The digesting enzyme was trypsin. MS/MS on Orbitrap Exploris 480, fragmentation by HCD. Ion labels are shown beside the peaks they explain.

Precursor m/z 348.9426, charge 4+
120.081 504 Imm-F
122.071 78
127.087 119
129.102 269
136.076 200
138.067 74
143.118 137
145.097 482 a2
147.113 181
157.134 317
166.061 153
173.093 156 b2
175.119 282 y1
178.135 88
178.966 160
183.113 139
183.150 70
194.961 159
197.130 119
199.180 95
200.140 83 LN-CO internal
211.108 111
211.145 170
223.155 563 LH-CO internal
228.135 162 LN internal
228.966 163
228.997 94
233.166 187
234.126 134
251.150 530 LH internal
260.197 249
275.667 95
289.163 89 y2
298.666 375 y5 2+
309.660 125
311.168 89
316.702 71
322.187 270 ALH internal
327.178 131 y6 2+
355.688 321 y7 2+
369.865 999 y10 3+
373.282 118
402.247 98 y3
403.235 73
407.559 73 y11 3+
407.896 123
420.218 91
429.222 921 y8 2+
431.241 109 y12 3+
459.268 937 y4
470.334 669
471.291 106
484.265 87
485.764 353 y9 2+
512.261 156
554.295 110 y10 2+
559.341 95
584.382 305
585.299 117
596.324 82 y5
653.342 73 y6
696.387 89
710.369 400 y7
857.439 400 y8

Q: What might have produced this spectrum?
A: TALHIFGGHGLNR, 0.99

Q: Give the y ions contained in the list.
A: y1, y2, y3, y4, y5, y6, y7, y8, y9, y10, y11 and y12.

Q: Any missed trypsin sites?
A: No missed sites.